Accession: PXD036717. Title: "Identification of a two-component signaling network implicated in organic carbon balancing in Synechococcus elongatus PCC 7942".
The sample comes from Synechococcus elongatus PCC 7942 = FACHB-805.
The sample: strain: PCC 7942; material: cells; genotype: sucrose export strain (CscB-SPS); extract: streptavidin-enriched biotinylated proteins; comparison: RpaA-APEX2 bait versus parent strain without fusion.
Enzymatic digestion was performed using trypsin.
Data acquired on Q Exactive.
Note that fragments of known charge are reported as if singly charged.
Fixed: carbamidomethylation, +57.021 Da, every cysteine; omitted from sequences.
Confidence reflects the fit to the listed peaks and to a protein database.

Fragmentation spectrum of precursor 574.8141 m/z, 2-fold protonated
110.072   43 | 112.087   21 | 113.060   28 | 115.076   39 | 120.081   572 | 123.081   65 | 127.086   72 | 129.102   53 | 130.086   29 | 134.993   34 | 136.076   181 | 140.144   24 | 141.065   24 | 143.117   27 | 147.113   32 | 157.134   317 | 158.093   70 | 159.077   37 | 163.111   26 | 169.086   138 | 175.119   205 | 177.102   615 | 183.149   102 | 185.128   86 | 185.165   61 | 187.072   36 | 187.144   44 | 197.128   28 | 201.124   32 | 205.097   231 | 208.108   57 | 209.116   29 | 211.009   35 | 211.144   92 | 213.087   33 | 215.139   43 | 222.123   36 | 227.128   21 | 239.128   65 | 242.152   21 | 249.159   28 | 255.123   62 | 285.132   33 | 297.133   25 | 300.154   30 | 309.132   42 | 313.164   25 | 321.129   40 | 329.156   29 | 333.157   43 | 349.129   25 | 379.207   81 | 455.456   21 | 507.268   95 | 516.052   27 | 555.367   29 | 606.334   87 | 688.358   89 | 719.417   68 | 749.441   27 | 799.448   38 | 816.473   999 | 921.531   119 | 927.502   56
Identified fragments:
175.119  y(1)
379.207  y(3)
507.268  y(4)
606.334  y(5)
719.417  y(6)
816.473  y(7)
205.097  b(2)
333.157  b(3)
158.093  y(1)-NH3
799.448  y(7)-NH3
927.502  y(8)-NH3
177.102  a(2)
183.149  PL-CO internal
211.144  PL internal
112.087  imm R-NH3
120.081  imm F
Assignment: GFQPLVQGFR, probability 0.99
Molecular formula: C54H81N15O13
Monoisotopic mass: 1147.6138 Da
Mass error: -0.2 ppm
Backbone bonds with an ion: 7 of 9